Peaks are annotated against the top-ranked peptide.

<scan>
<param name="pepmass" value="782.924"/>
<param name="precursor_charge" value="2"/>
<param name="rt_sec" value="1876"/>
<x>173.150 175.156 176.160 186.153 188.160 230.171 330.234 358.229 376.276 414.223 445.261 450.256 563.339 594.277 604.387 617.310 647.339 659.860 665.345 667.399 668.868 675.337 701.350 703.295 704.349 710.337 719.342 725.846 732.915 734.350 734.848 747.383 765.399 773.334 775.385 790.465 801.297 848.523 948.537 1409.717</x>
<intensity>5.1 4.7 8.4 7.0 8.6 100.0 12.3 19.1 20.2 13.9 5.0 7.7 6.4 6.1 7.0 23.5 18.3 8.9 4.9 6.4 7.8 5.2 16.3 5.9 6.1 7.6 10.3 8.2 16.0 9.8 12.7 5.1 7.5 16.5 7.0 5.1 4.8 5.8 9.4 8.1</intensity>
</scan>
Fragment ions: 230.171: tag ion | 617.310: b(4) | 376.276: y(1) | 358.229: b(1) | 330.234: a(1) | 948.537: y(5) | 604.387: y(2) | 775.385: b(6) | 704.349: b(5) | 747.383: a(6) | 790.465: y(3) | 445.261: b(2)
Proposed peptide: [+229.1629]-QSGDSAWK[+100.0160]K[+229.1629]
Estimated confidence: very likely
Modifications: a TMT 6/10/11-plex tag on the N-terminus, succinylation on K8 and a TMT 6/10/11-plex tag on K9 | Formula: C63[13C]8H111N15[15N]2O22 | Monoisotopic mass: 1563.8299 Da | Intensity explained: 47% | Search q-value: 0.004 | Source protein: Titin (Ttn, A2ASS6) | Position in protein: 32260-32268 | Species: Mus musculus | Residues whose order the peaks leave open: G3-D4

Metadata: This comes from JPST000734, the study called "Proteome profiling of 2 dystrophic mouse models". The sample was prepared from Mus musculus. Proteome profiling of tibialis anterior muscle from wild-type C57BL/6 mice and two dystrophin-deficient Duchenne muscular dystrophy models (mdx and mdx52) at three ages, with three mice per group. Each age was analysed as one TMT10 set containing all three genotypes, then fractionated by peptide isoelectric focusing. The sample: strain: C57BL/6 background; material: tibialis anterior muscle; health: mixed: healthy and Duchenne muscular dystrophy models; multiplexed genotypes: wild type, mdx, mdx52 (3 mice each); fraction: IEF fraction 41. The digestion used trypsin. Recorded with HCD fragmentation (instrument: Q Exactive).